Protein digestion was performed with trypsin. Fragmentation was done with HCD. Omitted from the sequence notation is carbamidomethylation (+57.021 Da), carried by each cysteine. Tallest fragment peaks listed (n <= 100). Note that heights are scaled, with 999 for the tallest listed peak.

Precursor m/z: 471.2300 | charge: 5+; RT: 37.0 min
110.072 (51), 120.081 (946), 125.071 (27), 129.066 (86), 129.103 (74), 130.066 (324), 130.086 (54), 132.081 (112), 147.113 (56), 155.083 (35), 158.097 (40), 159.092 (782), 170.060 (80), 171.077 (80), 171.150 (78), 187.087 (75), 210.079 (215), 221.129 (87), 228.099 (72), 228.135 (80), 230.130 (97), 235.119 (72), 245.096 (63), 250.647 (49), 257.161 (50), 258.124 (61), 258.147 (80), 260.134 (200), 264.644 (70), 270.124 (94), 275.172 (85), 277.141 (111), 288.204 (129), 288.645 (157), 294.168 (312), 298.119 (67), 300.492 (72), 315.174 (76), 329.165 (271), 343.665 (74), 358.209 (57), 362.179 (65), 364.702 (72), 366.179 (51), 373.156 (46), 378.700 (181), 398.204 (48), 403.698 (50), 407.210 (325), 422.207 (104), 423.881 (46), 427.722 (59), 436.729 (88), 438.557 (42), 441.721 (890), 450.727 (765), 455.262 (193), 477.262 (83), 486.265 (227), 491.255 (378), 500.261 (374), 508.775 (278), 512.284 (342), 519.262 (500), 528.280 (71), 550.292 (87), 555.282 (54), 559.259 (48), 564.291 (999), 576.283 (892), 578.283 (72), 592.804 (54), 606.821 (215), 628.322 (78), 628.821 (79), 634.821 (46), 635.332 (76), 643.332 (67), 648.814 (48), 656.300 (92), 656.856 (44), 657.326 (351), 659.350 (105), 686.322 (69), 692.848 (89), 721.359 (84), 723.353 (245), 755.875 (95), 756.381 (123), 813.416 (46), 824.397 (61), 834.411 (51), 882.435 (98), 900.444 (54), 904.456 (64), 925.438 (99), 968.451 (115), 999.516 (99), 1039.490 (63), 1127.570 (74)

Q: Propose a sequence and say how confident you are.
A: HRPHEVGSVQWAGSTFGPM(+15.99)QK
Match confidence: fairly high, 90%

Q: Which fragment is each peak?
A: 110.072 -> immonium H, 120.081 -> immonium F, 129.066 -> int. AG, 129.103 -> y1-18, 130.086 -> y1-17, 147.113 -> y1, 155.083 -> int. GP, 159.092 -> immonium W, 228.135 -> y4-64^2+, 230.130 -> int. WA-28, 235.119 -> int. PH, 245.096 -> int. PM(+15.99), 257.161 -> y2-18, 258.124 -> int. WA, 258.147 -> y2-17, 260.134 -> y4^2+, 264.644 -> b4^2+, 275.172 -> y2, 277.141 -> b2-17, 288.645 -> y5^2+, 294.168 -> b2, 329.165 -> b5^2+, 358.209 -> y3-64, 362.179 -> y6^2+, 366.179 -> int. HEV, 373.156 -> int. PM(+15.99)Q, 378.700 -> b6^2+, 398.204 -> b7-18^2+, 403.698 -> y7-18^2+, 407.210 -> b7^2+, 422.207 -> y3, 438.557 -> b11^3+, 441.721 -> b8-18^2+, 450.727 -> b8^2+, 455.262 -> y4-64, 491.255 -> b9-18^2+, 500.261 -> b9^2+, 512.284 -> y5-64, 519.262 -> y4, 528.280 -> b4, 555.282 -> b10-18^2+, 559.259 -> y5-17, 564.291 -> b10^2+, 576.283 -> y5, 648.814 -> b11-17^2+, 657.326 -> b5, 659.350 -> y6-64, 692.848 -> b12^2+, 721.359 -> b13^2+, 723.353 -> y6, 755.875 -> b14-18^2+, 756.381 -> b14-18^2+ isotope, 813.416 -> b7, 824.397 -> y7, 882.435 -> b8-18, 900.444 -> b8, 904.456 -> y9-64, 968.451 -> y9, 999.516 -> b9, 1039.490 -> y10, 1127.570 -> b10

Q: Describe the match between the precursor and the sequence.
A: The calculated m/z comes out at 471.2319, for an error of -4.0 ppm.

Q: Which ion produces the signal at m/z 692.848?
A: The ion at m/z 692.848 is b12^2+, corresponding to the first 12 residues (HRPHEVGSVQWA), charge 2+.

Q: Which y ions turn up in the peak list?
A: y1, y2, y3, y4, y5, y6, y7, y9 and y10.